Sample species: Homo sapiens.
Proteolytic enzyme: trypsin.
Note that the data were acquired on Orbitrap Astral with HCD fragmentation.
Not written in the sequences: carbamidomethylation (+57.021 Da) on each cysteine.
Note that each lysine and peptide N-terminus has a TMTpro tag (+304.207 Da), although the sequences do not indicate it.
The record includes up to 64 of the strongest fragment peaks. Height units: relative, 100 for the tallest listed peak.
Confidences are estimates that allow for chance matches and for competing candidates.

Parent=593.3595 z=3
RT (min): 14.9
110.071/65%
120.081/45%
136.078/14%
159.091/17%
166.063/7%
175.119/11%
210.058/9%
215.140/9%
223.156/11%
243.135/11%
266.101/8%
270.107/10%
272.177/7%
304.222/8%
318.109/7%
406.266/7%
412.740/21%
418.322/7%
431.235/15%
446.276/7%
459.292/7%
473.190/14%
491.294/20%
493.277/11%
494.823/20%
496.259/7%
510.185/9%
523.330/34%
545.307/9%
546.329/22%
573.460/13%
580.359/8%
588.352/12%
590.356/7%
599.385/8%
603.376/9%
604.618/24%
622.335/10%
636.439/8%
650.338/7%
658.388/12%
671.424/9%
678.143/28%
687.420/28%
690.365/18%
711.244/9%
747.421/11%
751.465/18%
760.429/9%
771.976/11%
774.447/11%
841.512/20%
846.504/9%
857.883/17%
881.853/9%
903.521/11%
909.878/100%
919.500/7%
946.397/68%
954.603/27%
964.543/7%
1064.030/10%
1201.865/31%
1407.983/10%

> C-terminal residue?
Arginine (R)

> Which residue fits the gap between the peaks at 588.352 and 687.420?
A difference of 99.068 is observed; it matches valine (V), residue mass 99.068.

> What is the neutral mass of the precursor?
Result 1777.057 Da; calc: (m/z − 1.00728) × 3.

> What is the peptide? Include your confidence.
WPVHLLETLLPR
ID confidence: high
Other contenders: none

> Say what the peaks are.
y1 175.12, y2 272.18, y5 599.39, y7 841.51, y8 954.60, y9^2 546.33, b1 491.29, b2 588.35, b3 687.42, b4^2 412.74, b7^2 590.36, HLLE internal 493.28, imm. H 110.07, imm. W 159.09

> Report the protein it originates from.
Glycogen phosphorylase, muscle form (PYGM, P11217), residues 388 to 399; it is shared, with other genes numbering 1.

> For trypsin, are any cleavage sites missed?
Missed sites: 0.